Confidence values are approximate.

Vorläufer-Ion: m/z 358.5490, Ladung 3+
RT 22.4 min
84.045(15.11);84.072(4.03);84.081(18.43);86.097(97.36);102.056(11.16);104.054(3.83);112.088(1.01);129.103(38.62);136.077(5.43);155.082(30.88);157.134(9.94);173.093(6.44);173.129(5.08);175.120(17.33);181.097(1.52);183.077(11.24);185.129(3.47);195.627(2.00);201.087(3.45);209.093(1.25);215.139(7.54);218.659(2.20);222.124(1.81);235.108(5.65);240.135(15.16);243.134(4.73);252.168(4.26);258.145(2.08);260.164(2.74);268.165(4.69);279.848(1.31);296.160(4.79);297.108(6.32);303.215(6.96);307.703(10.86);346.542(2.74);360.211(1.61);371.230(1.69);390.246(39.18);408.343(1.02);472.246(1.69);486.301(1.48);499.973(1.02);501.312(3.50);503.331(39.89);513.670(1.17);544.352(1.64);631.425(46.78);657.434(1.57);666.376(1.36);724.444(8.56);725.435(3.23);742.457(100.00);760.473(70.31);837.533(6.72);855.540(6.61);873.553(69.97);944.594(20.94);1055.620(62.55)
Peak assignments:
Imm-E-H2O 84.045
Imm-K-NH3 84.081
Imm-L/I 86.097
a1 102.056
Imm-R-NH3 112.088
AI-CO internal 157.134
a2 173.093
y1 175.120
b2-H2O 183.077
AI internal 185.129
y3++ 195.627
b2 201.087
IE-CO internal 215.139
EK-H2O internal 240.135
IE internal 243.134
y4++ 252.168
EK internal 258.145
b3-H2O 296.160
y2 303.215
y5-NH3++ 307.703
IEK internal 371.230
y3 390.246
y4-NH3 486.301
y4 503.331
y5 631.425
y6-H2O 742.457
y6 760.473
y7-H2O 855.540
y7 873.553
y8 944.594
Top candidate: EAIEKLSKR, confident
Modified residues: none; Formula: C46H84N14O15; Theoretical neutral mass: 1072.6241 Da; Mass error: +1.0 ppm; Matched intensity: 75%; Backbone bonds with an ion: 8 of 8; Protein: Glutamine synthetase (GLUL, P15104); Residues: 272-280; Organism: Homo sapiens; Residues the ladder does not order: none

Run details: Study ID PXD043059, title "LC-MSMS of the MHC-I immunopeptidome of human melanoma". Sample from Homo sapiens. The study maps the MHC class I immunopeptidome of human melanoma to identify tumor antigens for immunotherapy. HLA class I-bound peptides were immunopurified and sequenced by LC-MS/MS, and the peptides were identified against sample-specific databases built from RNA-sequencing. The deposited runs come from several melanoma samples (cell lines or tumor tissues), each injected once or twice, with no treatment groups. Experimental condition: extract: MHC class I immunoprecipitated peptides. Protease: none. Measurements were performed with orbitrap as the instrument.